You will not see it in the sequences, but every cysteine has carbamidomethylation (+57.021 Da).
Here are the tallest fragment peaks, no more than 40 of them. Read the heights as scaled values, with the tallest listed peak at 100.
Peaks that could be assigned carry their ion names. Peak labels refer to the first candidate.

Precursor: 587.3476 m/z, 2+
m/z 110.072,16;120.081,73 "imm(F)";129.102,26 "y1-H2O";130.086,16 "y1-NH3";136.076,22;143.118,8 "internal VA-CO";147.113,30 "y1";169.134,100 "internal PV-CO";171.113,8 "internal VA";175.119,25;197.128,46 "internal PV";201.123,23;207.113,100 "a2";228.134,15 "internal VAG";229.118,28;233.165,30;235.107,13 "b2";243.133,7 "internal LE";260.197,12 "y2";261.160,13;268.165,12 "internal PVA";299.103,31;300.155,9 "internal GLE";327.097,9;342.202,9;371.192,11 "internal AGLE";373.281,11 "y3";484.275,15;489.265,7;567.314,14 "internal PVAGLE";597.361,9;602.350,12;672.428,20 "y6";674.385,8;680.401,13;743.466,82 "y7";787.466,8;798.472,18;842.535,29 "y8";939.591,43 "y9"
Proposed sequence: SFPVAGLELLK
Match probability: 0.99
Chemical formula: C56H92N12O15; Intensity explained: 70%; Bond coverage: 7 of 10; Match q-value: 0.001; Measured neutral mass: 1172.681 Da

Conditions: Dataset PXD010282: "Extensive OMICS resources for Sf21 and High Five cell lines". Species in the dataset: Spodoptera frugiperda and Trichoplusia ni. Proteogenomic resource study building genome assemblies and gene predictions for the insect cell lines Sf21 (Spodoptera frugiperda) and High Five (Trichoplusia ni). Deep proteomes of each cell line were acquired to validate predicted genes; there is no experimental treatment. Experimental condition: strain: Sf21; material: cells; extract: tryptic peptides, high pH reversed-phase prefractionated; method: MaxQuant Andromeda peak list, HCD FTMS. Digestion enzyme: trypsin. Fragment peaks have been charge-reduced to 1+ wherever their charge could be determined.